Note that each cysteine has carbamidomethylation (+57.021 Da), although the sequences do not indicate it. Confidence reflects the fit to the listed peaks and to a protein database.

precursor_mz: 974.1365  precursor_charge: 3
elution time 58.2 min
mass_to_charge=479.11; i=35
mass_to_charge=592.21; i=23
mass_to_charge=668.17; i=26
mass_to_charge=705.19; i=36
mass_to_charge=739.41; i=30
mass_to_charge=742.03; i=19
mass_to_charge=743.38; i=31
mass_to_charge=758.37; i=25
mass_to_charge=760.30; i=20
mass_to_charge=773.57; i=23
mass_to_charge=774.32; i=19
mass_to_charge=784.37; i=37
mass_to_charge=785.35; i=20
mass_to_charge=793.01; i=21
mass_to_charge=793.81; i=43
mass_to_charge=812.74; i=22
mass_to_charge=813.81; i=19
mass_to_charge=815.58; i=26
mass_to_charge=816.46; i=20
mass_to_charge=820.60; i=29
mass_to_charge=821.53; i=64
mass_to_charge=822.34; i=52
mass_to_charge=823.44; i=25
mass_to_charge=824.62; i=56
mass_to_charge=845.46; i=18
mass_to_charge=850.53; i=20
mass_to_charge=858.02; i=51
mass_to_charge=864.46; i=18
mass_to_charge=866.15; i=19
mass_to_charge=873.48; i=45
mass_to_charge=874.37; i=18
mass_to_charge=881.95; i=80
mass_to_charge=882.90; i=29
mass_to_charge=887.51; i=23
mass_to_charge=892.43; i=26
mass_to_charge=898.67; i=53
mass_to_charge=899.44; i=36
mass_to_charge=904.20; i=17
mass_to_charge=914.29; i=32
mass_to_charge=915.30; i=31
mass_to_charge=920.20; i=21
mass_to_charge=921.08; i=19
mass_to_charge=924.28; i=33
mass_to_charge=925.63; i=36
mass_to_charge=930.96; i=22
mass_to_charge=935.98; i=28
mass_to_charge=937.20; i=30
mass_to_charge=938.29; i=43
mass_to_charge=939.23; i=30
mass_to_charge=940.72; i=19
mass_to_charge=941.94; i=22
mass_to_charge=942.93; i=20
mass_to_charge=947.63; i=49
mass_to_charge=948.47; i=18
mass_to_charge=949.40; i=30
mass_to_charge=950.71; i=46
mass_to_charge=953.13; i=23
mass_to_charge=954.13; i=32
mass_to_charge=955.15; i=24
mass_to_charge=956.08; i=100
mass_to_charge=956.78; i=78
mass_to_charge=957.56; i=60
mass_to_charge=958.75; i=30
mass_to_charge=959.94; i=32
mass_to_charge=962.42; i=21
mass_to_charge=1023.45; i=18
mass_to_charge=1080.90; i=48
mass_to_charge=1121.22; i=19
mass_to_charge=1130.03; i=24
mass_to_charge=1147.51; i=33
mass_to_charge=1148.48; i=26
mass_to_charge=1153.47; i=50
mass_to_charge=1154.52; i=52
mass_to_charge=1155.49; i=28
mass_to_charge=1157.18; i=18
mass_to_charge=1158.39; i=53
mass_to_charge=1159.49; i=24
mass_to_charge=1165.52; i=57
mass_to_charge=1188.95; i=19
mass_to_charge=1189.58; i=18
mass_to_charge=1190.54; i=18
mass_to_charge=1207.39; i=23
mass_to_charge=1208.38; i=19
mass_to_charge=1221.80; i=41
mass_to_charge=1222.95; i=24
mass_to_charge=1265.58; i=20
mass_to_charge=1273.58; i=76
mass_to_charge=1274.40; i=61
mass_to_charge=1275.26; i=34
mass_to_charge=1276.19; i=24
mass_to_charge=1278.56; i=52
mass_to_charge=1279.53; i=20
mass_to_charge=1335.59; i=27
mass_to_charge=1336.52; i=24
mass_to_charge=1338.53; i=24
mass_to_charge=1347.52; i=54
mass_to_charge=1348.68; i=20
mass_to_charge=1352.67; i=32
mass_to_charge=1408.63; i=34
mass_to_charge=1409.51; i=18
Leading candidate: KHTGPGILSMANAGPNTN[+0.9840]GSQFFICTAK (weak)
Peaks accounted for:
881.95	b18 2+
1273.58	y11
1274.40	y11 13C
1165.52	b23 2+
824.62	b17 2+
1158.39	y10
1278.56	b13
793.81	y14 2+
1221.80	b24 2+
479.11	y4
914.29	y17 2+
954.13	b20 2+
739.41	y6
1335.59	b14
1336.52	b14 13C
1159.49	y10 13C
1207.39	b12
592.21	y5
1279.53	b13 13C
1208.38	b12 13C
1190.54	b12-NH3
1189.58	b12-H2O

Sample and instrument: The digesting enzyme was trypsin. The spectra were recorded with CID fragmentation. Fragment m/z values are accurate only to about 0.5.